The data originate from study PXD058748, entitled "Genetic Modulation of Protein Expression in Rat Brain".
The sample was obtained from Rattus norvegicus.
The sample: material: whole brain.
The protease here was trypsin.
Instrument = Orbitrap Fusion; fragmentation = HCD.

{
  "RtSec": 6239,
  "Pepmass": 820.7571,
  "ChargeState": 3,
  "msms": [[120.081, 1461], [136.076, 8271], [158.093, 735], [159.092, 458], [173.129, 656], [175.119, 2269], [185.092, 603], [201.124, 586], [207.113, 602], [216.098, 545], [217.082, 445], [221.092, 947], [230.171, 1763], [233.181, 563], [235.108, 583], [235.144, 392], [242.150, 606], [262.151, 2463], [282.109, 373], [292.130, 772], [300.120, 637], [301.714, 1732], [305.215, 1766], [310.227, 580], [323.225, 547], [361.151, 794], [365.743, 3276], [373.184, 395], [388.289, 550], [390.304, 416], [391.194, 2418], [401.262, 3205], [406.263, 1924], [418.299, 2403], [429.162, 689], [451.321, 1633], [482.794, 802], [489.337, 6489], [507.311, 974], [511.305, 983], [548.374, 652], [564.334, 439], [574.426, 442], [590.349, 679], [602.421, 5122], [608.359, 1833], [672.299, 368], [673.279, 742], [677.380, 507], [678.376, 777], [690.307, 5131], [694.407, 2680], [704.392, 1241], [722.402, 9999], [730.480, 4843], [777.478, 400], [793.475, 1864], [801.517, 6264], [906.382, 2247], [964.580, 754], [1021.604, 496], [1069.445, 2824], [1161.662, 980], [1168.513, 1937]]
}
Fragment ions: 136.076 -> imm. Y, 158.093 -> y1-NH3, 173.129 -> internal SI-CO, 175.119 -> y1, 185.092 -> internal PS, 201.124 -> internal SI, 207.113 -> internal AY-CO, 216.098 -> internal GAS, 217.082 -> internal SE, 221.092 -> internal YG, 235.108 -> internal AY, 242.150 -> internal IQ, 262.151 -> y2, 282.109 -> internal PSD-H2O, 292.130 -> internal AYG, 300.120 -> internal PSD, 305.215 -> tag ion, 373.184 -> y3-H2O, 390.304 -> a1, 391.194 -> y3, 418.299 -> b1, 429.162 -> internal EPSD, 489.337 -> b2, 574.426 -> a3, 602.421 -> b3, 672.299 -> y6-H2O, 673.279 -> y6-NH3, 690.307 -> y6, 730.480 -> b4, 801.517 -> b5, 906.382 -> y8, 964.580 -> b6, 1021.604 -> b7, 1069.445 -> y9, 1161.662 -> b9-H2O, 1168.513 -> y10
Shortlist:
1. (tmtpro)-LAIQAYGASIVYSEPSDESR - 0.99
Precursor error: -0.4 ppm; Backbone bonds with an ion: 14 of 19; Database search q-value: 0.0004; Protein match: Serine racemase (Srr, Q76EQ0); Position in protein: 116-135; Organism: Rattus norvegicus; Stretches of unproven order: A8-I10, S13-E14, P15-D17